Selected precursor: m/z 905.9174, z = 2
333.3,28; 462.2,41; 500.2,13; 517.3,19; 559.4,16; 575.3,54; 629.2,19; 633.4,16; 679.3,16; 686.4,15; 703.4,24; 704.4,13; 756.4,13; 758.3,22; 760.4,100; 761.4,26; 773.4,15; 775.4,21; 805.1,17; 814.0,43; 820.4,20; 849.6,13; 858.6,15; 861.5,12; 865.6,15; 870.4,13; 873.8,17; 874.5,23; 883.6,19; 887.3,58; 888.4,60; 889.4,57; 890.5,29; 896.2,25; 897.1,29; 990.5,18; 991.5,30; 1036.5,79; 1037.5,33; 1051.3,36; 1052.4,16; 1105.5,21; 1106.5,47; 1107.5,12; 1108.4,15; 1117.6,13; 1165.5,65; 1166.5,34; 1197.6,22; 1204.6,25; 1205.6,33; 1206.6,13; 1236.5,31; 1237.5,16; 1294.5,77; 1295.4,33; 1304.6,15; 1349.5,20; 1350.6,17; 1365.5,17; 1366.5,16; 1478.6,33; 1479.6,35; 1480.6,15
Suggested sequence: IAM[Oxidation]NAEEFEGQLESAR
Est. probability: 99%
PTMs: oxidation on M3
Chemical formula: C75H119N21O29S
Monoisotopic mass: 1809.8203 Da
Intensity explained: 65%
Backbone bonds with an ion: 13 of 15
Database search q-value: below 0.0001
Measured neutral mass: 1809.820 Da
Ions assigned: y3 at 333.3 | y4 at 462.2 | b5-NH3 at 500.2 | b5 at 517.3 | y5 at 575.3 | b6-NH3 at 629.2 | y6-NH3 at 686.4 | y6 at 703.4 | y6 isotope at 704.4 | b7-NH3 at 758.3 | y7 at 760.4 | y7 isotope at 761.4 | b7 at 775.4 | y14 2+ at 814.0 | y15 2+ at 849.6 | y8 at 889.4 | y8 isotope at 890.5 | parent-H2O 2+ at 897.1 | y9 at 1036.5 | y9 isotope at 1037.5 | b9 at 1051.3 | b9 isotope at 1052.4 | b10 at 1108.4 | y10 at 1165.5 | y10 isotope at 1166.5 | b11 at 1236.5 | b11 isotope at 1237.5 | y11 at 1294.5 | y11 isotope at 1295.4 | b12 at 1349.5 | b12 isotope at 1350.6 | y12 at 1365.5 | y12 isotope at 1366.5 | b13 at 1478.6 | y13 at 1479.6 | y13 isotope at 1480.6

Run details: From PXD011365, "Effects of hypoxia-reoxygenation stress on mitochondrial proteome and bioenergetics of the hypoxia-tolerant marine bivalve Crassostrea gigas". The biological source of the sample is Magallana gigas. Recorded for this sample: material: gill mitochondria; extract: phosphoprotein-enriched mitochondrial proteins. The sample was digested using trypsin. Expect fragment mass errors of up to 0.5 m/z.